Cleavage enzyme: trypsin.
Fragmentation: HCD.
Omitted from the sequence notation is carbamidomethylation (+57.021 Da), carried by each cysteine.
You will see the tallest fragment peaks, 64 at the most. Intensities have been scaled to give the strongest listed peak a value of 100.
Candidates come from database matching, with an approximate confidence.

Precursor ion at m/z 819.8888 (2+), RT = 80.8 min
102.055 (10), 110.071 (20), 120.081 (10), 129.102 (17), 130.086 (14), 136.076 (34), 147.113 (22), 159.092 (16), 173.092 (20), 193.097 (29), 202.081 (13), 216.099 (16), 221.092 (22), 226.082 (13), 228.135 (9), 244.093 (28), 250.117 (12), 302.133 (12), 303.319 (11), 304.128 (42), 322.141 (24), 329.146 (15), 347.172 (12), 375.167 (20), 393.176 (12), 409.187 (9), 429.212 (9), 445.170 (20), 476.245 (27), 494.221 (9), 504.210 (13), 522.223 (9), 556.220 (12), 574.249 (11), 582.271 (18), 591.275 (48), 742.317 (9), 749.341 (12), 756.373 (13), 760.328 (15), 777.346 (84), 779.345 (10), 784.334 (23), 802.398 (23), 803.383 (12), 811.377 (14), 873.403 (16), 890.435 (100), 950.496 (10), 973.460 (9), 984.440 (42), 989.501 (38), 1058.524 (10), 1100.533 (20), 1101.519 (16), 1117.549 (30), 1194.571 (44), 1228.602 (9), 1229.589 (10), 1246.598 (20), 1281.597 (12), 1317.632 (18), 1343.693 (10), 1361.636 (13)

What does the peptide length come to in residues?
Residue count: 14.

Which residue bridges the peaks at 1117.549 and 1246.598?
The gap is 129.049, which matches glutamate (E), residue mass 129.043.

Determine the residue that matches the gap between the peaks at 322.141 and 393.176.
With a residue mass of 71.037, alanine (A) matches the gap of 71.035.

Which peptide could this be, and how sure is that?
GYTAEQVIWDNNTK
Confidence: 99%
Not ruled out: n/a

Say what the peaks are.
[(102.055, "Imm-E"), (129.102, "y1-18"), (130.086, "y1-17"), (136.076, "Imm-Y"), (147.113, "y1"), (159.092, "Imm-W"), (173.092, "int(TA)"), (193.097, "a2"), (216.099, "int(NT)"), (221.092, "b2"), (228.135, "int(QV)"), (302.133, "int(TAE)"), (304.128, "b3-18"), (322.141, "b3"), (329.146, "int(AEQ)"), (375.167, "b4-18"), (393.176, "b4"), (445.170, "int(DNNT)"), (476.245, "y4"), (494.221, "a5"), (504.210, "b5-18"), (522.223, "b5"), (574.249, "y5-17"), (591.275, "y5"), (749.341, "b7"), (760.328, "y6-17"), (777.346, "y6"), (811.377, "parent-17^2"), (873.403, "y7-17"), (890.435, "y7"), (989.501, "y8"), (1100.533, "y9-17"), (1117.549, "y9"), (1228.602, "y10-18"), (1229.589, "y10-17"), (1246.598, "y10"), (1317.632, "y11")]

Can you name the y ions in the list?
y1, y4, y5, y6, y7, y8, y9, y10 and y11.